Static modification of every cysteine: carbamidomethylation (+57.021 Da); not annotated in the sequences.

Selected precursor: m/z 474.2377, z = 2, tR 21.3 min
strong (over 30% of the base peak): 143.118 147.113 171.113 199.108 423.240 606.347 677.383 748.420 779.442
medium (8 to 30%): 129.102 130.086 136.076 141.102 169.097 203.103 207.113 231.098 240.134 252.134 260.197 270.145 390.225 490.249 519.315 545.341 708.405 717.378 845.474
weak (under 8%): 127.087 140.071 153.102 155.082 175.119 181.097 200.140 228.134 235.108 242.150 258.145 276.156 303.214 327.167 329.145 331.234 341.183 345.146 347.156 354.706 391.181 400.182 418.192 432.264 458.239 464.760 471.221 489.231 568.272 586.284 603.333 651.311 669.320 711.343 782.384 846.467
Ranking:
1. TENIVDEK - 0.90
Modified residues: none; Molecular formula: C39H66N10O17; Error: +0.1 ppm; Matched intensity: 16%; Cleavages seen: 6 of 7; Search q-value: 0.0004; From protein: C3/C5 convertase (LOC127363596, A0A8C4EH92); Position in protein: 641-648; Organism: Dicentrarchus labrax; Stretches of unproven order: T1-E2
Interpreted peaks: 147.113 -> y1 +K, 276.156 -> y2 +E, 391.181 -> y3 +D, 490.249 -> y4 +V, 603.333 -> y5 +I, 717.378 -> y6 +N, 231.098 -> b2 +TE, 345.146 -> b3 +N, 129.102 -> y1-H2O, 130.086 -> y1-NH3, 258.145 -> y2-H2O, 203.103 -> a2

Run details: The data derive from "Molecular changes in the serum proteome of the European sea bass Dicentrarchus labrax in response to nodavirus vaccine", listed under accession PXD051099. The sample under study is from Dicentrarchus labrax. Conditions of this sample: material: blood serum. The peptides come from proteins digested with trypsin. MS/MS acquired on Orbitrap Exploris 480.